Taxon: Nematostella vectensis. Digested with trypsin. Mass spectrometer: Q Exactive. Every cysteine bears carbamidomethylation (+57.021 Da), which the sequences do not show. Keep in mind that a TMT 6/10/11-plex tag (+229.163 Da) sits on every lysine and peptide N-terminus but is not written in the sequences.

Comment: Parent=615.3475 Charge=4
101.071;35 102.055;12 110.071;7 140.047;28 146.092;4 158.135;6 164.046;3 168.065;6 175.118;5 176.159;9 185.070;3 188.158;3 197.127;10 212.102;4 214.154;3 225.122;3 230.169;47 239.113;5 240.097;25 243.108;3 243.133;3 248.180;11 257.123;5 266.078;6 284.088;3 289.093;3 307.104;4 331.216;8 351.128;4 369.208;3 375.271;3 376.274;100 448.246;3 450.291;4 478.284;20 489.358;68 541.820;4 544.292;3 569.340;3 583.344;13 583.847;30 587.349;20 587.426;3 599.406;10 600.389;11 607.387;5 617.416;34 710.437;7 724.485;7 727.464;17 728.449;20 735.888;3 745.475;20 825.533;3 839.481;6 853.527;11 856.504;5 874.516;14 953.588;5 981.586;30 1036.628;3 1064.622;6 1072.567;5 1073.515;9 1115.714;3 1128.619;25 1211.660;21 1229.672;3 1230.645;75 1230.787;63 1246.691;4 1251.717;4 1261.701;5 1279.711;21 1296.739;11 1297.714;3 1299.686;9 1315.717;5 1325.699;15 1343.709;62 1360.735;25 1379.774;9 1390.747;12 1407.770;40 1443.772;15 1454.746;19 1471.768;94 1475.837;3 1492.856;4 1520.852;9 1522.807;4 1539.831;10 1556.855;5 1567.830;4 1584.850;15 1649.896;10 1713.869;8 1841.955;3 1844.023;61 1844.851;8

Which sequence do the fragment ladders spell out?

For the precursor at m/z 615.3475 in charge state 4+, the neutral mass is 2457.361 Da.

y ions in order from the C-terminus, measured from water plus a proton (19.018):
y1 376.274: +357.256 = K(+229.16)
y2 489.358: +113.084 = L/I
y3 617.416: +128.058 = Q
y4 745.475: +128.059 = Q
y5 874.516: +129.041 = E
Difference between MH+ and the last y ion: 1583.85 = a gap of unknown composition

b series | from N-terminus | start H+ (1.007):
b1 587.426: +586.419 = K(+229.16) with the terminal +229.16
b2 724.485: +137.059 = H
b3 853.527: +129.042 = E
b4 981.586: +128.059 = Q
b5 1128.619: +147.033 = M(+15.99)
b6 1229.672: +101.053 = T
b7 1343.709: +114.037 = N
b8 1471.768: +128.059 = Q
b9 1584.850: +113.082 = L/I
b11 1841.955: +257.105 = a gap that may be A + W, or E + Q (this step gives no order)
From the final b ion to the full peptide (MH+, water subtracted): 598.40 = a gap of unknown composition

Match = KHEQM(ox)TNQLEQQLK, mass (calc.) = 2457.362 Da. The mass differences alone cannot distinguish L from I.

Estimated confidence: 99%
What each peak is:
ion	m/z
imm Q	101.071
imm E	102.055
imm H	110.071
LE-18 internal	225.122
cleaved tag	230.169
NQ internal	243.108
LE internal	243.133
QQ internal	257.123
y1	376.274
y2	489.358
b1	587.426
y3-18	599.406
y3-17	600.389
y3	617.416
b2	724.485
y4-18	727.464
y4-17	728.449
y4	745.475
a3	825.533
b3	853.527
y5-18	856.504
y5	874.516
a4	953.588
b4	981.586
b5-64	1064.622
b5	1128.619
b6-18	1211.660
b6	1229.672
b7-64	1279.711
a7	1315.717
b7-18	1325.699
b7	1343.709
b8-64	1407.770
a8	1443.772
b8-17	1454.746
b8	1471.768
b9-64	1520.852
a9	1556.855
b9-17	1567.830
b9	1584.850
b10-64	1649.896
b11	1841.955